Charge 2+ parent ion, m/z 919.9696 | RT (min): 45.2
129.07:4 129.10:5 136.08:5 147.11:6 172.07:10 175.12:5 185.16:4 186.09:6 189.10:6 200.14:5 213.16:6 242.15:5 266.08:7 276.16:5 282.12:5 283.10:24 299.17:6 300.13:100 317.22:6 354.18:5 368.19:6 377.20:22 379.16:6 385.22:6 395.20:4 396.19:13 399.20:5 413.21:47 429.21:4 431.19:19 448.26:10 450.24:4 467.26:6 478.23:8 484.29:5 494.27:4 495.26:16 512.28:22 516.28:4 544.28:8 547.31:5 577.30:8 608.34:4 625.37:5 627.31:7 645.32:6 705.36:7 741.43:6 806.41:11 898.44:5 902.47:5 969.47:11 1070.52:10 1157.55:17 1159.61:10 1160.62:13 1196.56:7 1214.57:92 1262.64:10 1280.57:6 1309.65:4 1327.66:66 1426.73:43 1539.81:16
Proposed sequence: NGQIVIGSTYTQEMGLK
Certainty: 99%
Modifications: none
Molecular formula: C79H131N21O27S
Calculated monoisotopic mass: 1837.9244 Da
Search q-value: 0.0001
Source protein: Sll0359 protein (sll0359, P74426)
Taxon: Synechocystis sp.
Measured neutral mass: 1837.925 Da
What each peak is: 147.11 y1, 317.22 y3, 448.26 y4, 577.30 y5, 705.36 y6, 806.41 y7, 969.47 y8, 1070.52 y9, 1157.55 y10, 1214.57 y11, 1327.66 y12, 1426.73 y13, 1539.81 y14, 172.07 b2, 300.13 b3, 413.21 b4, 512.28 b5, 625.37 b6, 1262.64 b12, 129.10 y1-H2O, 1196.56 y11-H2O, 1309.65 y12-H2O, 282.12 b3-H2O, 283.10 b3-NH3, 395.20 b4-H2O, 396.19 b4-NH3, 494.27 b5-H2O, 495.26 b5-NH3, 608.34 b6-NH3, 385.22 a4, 484.29 a5, 185.16 internal IV-CO, 186.09 internal GQ, 213.16 internal IV, 242.15 internal QI, 299.17 internal GQI, 431.19 internal EMGL, 136.08 immonium Y

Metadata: The sample was taken from Synechocystis sp. PCC 6803 substr. GT-I. Recorded for this sample: strain: PCC 6803 substrain GT-I; material: cells; medium: BG-11; setting: turbidostat photobioreactor, artificial day-night light regime, 7% CO2. Protease for the digest: trypsin. Data were collected with HCD fragmentation on Q Exactive HF.